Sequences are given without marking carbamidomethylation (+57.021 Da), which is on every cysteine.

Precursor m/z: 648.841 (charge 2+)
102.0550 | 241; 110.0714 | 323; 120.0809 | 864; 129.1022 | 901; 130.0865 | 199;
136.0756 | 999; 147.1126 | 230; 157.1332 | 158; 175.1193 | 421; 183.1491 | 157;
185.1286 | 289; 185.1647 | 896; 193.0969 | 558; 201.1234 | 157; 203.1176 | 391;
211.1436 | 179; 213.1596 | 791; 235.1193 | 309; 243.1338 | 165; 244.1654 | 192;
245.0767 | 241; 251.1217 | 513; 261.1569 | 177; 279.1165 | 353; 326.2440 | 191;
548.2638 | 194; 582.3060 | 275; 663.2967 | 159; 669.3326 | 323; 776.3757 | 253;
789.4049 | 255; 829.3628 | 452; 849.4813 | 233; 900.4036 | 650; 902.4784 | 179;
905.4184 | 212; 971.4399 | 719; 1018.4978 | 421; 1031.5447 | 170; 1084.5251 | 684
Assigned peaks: 175.1193 is y1, 582.3060 is y4, 669.3326 is y5, 829.3628 is y6, 900.4036 is y7, 971.4399 is y8, 1084.5251 is y9, 213.1596 is b2, 326.2440 is b3, 185.1647 is a2, 157.1332 is int LA-CO, 185.1286 is int LA, 120.0809 is imm(F), 136.0756 is imm(Y)
Peptide: LVLAACSPYFR [99%]
Mods: only the fixed ones; Share of listed intensity explained: 51%; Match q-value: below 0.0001; Protein match: Kelch-like protein 40 (Klhl40, Q9D783); Organism: Mus musculus; Precursor neutral mass: 1295.667 Da; Order not shown by the fragments: L1-V2, P8-F10

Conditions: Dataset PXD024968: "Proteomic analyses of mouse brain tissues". Material from Mus musculus was analysed. The study examines brain proteome changes in a creatine transporter (Slc6a8) knockout mouse model of creatine transporter deficiency and the effect of intranasal dodecyl creatine ester treatment. Label-free proteomics was done on cortex, hippocampus, cerebellum, brain stem and muscle from wild-type, vehicle-treated knockout and treated knockout mice (8 per group). This run set holds vehicle-treated knockout and wild-type mice. Proteolysis: trypsin. Spectra from Q Exactive HF, fragmentation method HCD.